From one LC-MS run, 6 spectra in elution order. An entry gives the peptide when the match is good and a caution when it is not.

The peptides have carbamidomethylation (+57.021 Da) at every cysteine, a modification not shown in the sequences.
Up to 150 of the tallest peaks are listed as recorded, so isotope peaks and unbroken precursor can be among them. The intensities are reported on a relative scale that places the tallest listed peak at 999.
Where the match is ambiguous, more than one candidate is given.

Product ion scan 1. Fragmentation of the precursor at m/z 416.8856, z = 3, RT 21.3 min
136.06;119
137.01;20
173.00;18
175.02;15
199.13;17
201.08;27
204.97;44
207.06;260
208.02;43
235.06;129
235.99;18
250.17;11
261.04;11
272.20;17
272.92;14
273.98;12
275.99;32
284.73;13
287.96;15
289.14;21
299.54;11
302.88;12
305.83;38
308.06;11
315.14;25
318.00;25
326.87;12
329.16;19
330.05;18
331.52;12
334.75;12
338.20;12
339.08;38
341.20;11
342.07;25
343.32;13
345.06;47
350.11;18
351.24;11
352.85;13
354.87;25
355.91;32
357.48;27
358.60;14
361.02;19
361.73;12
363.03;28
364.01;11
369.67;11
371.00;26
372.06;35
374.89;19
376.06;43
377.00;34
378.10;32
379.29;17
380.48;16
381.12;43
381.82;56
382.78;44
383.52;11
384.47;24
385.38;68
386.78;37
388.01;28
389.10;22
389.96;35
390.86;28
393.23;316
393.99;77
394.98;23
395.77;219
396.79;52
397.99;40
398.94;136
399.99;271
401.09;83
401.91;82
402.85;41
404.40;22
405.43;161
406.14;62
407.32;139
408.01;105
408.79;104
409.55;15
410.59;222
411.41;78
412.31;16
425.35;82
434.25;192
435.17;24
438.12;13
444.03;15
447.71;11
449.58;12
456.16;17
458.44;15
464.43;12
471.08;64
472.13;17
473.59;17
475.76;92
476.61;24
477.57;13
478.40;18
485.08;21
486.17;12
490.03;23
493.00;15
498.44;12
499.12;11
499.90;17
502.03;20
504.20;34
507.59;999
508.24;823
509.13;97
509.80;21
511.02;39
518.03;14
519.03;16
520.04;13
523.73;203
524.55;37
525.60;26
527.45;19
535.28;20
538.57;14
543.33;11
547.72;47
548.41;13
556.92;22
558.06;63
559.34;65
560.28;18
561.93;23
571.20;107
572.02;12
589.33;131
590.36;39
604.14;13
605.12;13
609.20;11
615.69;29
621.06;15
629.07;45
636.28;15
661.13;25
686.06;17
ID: AYM(+15.99)QEPIKPR
Match confidence: probable, 90%
Ions assigned: 136.06 (Imm-Y), 207.06 (a2+), 235.06 (b2+), 393.23 (y9+++), 425.35 (b7++ or y7-H2O++), 434.25 (y7++), 507.59 (y8++), 589.33 (y9++)

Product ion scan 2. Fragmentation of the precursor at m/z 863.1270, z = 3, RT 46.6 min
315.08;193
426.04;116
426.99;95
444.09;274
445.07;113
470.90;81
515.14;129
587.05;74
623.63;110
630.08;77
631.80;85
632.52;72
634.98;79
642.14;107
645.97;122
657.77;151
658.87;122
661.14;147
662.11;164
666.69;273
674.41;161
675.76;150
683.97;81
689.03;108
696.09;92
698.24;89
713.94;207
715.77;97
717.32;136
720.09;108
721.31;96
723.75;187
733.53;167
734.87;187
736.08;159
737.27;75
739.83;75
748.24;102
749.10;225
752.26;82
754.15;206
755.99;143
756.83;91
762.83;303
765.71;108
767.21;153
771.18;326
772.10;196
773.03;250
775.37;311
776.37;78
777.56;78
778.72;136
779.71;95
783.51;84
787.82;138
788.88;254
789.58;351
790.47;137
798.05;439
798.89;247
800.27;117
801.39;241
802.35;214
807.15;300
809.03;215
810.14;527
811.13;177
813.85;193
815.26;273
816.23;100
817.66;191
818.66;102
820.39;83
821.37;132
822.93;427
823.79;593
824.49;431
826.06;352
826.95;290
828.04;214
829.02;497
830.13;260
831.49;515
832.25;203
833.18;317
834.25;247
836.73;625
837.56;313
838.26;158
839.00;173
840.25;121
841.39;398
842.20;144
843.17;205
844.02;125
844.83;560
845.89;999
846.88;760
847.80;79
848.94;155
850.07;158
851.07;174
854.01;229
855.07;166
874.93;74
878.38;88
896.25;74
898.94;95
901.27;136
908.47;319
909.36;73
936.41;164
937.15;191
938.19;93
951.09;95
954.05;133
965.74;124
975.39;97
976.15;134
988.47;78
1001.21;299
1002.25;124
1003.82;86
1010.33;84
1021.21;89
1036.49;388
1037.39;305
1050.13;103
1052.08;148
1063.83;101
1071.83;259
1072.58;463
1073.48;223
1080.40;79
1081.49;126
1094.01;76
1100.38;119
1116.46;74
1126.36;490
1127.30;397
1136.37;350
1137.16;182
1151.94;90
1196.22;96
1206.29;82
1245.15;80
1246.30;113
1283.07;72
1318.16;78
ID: LASVPAGGGAVAVAAAPAGGGAAAGGAAAEPAK as its M+1 isotope
Match confidence: probable, 85%
Ions assigned: 315.08 (y3+), 444.09 (y4+), 445.07 (y4+ isotope), 515.14 (y5+), 632.52 (b16++), 733.53 (y19++), 771.18 (y9+), 772.10 (y9+ isotope), 854.01 (y22++), 908.47 (b24++), 937.15 (b25++), 965.74 (b26++), 1001.21 (b27++), 1036.49 (b28++), 1080.40 (y14-H2O+), 1136.37 (b30++)

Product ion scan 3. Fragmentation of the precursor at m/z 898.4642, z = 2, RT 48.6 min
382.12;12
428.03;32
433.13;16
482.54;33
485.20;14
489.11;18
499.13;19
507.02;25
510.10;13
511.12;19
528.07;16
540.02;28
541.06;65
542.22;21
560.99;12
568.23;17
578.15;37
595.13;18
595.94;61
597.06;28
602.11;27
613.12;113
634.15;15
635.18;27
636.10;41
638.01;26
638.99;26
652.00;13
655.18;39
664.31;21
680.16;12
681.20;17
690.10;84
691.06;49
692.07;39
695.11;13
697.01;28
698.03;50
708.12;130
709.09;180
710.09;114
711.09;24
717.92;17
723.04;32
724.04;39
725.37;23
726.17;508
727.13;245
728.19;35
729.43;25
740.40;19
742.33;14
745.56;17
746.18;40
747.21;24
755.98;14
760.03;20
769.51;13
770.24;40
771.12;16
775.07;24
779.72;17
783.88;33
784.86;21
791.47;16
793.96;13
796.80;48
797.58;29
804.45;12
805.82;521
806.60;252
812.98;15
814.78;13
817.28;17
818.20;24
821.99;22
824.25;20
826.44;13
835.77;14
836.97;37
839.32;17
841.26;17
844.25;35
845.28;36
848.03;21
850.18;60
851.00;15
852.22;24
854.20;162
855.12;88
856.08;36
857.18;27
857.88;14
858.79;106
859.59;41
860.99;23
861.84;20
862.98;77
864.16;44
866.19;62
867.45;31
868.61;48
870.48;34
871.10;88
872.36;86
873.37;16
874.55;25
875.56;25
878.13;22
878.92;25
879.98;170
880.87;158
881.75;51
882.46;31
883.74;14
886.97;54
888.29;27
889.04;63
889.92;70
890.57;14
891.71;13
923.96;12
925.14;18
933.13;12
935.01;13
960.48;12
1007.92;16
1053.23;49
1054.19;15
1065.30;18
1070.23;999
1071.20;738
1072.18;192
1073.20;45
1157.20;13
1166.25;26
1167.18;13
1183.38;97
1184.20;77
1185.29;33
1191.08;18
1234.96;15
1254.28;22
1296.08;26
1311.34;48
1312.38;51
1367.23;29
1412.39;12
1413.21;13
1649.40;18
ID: ANPTTGAIPQNELNN(+0.98)LK
Match confidence: uncertain, 50%
Competing matches: ANPTTGAIPQNELN(+0.98)NLK, outside chance, 35%; ANPTTGAIPQN(+0.98)ELNNLK, outside chance, 5%
Ions assigned for the leading candidate: 595.94 (b7-NH3+), 597.06 (b7-NH3+ isotope), 602.11 (y5+), 613.12 (b7+), 708.12 (b8-H2O+), 709.09 (b8-NH3+), 726.17 (b8+), 727.13 (b8+ isotope), 805.82 (y15++), 845.28 (y7+), 1070.23 (y9+), 1071.20 (y9+ isotope), 1183.38 (y10+), 1184.20 (y10+ isotope)

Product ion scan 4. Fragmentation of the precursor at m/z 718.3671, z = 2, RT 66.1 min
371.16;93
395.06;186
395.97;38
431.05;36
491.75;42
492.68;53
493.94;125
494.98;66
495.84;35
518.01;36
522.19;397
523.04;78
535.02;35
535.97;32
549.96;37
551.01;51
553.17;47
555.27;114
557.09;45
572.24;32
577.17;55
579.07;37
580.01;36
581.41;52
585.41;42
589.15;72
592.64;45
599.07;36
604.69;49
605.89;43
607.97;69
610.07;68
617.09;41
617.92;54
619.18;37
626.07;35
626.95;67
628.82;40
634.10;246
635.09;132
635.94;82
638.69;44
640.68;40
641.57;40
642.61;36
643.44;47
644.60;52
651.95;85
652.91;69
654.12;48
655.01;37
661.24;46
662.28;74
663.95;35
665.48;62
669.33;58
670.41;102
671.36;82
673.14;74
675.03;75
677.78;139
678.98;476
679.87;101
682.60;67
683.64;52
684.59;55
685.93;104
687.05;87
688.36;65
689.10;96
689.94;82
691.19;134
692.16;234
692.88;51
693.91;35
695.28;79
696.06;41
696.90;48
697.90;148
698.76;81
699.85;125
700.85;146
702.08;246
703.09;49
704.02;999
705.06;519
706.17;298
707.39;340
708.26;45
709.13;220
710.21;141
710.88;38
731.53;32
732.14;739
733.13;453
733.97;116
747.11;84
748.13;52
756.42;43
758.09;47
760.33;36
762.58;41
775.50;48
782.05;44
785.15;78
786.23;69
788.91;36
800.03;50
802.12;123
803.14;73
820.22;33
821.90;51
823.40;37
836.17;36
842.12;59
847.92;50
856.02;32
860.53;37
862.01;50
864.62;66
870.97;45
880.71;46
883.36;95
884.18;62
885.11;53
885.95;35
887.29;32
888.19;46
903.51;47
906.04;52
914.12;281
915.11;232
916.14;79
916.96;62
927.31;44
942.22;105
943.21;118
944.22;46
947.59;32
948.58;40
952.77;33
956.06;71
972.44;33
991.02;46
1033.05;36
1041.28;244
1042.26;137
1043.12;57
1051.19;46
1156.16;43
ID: no peptide assigned

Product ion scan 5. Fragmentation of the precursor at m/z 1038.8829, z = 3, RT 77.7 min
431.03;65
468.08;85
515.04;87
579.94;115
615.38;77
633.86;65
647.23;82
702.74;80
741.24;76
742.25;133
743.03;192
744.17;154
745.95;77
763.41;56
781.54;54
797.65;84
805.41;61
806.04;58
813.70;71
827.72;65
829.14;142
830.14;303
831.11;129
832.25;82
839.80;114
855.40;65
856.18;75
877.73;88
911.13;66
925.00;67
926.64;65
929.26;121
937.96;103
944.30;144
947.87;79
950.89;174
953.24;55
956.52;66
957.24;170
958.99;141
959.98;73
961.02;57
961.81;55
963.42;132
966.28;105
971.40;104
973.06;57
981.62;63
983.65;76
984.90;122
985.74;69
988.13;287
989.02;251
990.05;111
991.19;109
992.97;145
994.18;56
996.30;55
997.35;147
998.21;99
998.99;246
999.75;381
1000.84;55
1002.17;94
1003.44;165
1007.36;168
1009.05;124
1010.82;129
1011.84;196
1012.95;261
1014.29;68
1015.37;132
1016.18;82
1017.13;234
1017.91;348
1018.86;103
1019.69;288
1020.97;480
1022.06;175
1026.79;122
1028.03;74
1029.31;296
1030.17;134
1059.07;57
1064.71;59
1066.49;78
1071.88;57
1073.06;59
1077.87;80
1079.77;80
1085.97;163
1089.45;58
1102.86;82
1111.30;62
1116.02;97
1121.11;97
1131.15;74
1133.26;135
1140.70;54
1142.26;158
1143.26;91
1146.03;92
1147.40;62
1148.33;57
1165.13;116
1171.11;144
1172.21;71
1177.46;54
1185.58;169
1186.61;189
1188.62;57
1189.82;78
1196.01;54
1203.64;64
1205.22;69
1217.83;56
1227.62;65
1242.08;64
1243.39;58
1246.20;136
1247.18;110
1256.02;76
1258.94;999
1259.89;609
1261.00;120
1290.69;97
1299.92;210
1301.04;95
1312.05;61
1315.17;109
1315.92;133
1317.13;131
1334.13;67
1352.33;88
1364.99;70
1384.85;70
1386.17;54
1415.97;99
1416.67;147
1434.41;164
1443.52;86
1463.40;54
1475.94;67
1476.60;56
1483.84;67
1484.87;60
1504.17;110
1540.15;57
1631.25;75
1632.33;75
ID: ILVGGSTIESEGNFVQPTIVEISPDADVVK as its M+1 isotope
Match confidence: outside chance, 30%
Ions assigned: 741.24 (b8+), 743.03 (y7+), 830.14 (y8+), 831.11 (y8+ isotope), 855.40 (y16++), 929.26 (y17++ or a10+), 957.24 (b10+), 1014.29 (y19++), 1085.97 (b21++), 1243.39 (y23++), 1434.41 (b28++)

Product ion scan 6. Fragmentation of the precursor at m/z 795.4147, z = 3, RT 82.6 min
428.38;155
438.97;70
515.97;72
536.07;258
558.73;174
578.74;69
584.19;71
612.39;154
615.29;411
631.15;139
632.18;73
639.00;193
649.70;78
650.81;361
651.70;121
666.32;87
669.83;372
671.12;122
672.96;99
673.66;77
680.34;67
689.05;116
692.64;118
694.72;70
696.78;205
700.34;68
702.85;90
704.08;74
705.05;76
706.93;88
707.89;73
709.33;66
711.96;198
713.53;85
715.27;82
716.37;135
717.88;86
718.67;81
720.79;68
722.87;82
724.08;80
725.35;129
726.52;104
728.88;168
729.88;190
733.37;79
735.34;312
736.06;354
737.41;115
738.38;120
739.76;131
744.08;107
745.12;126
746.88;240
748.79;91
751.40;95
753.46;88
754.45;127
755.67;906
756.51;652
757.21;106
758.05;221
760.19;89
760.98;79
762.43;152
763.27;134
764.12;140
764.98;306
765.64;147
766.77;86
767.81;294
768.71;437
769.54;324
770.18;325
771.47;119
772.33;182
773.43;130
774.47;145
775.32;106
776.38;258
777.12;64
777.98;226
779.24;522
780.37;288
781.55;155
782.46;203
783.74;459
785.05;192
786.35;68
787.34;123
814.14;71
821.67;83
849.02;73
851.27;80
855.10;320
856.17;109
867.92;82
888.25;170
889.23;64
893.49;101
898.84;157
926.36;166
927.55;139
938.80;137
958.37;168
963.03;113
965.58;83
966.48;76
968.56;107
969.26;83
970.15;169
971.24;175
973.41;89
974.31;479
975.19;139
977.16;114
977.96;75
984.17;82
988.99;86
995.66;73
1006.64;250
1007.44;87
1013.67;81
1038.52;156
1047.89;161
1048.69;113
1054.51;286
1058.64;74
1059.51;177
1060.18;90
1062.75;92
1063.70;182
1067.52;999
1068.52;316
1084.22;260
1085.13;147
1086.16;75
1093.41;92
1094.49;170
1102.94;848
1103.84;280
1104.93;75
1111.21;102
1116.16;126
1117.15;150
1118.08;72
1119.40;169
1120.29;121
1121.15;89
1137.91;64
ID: (+27.99)-LHPGGPFDPLGLANDPDQAAILK
Match confidence: favoured, 75%
Ions assigned: 615.29 (b12++), 650.81 (b13++), 765.64 (b15++), 768.71 (y15++), 814.14 (b16++), 971.24 (b19++), 1006.64 (b20++), 1059.51 (b10+)

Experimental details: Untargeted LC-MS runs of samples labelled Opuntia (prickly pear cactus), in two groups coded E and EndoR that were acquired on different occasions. Digestion protease: trypsin. Spectra were acquired by CID fragmentation. Fragments were measured at unit resolution, so match them within 0.5 m/z.